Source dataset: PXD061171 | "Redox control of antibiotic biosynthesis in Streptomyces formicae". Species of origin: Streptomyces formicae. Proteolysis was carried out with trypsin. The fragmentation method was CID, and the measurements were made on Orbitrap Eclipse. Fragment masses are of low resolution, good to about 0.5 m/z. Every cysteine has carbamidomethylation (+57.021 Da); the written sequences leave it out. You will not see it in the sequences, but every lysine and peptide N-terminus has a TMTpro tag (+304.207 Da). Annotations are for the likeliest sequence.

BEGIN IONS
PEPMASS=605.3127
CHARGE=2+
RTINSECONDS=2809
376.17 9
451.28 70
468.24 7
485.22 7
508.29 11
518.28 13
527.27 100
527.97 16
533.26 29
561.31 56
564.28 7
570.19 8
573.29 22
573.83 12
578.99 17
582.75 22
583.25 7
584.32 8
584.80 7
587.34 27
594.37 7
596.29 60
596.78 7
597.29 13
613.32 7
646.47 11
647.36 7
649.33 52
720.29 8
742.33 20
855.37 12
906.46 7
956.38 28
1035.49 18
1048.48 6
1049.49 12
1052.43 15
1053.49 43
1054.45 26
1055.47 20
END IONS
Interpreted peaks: {"561.31": "y4", "376.17": "b1", "649.33": "b4", "720.29": "b5", "906.46": "b6", "1035.49": "b7", "596.29": "prec-18^2"}
Candidates:
  ASADAWER [0.99]
Molecular formula: C46[13C]7H81N13[15N]2O17; Intensity explained: 25%; Bonds covered: 5 of 7; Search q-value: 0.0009; Taxon: Streptomyces formicae; Residues the ladder does not order: S2-D4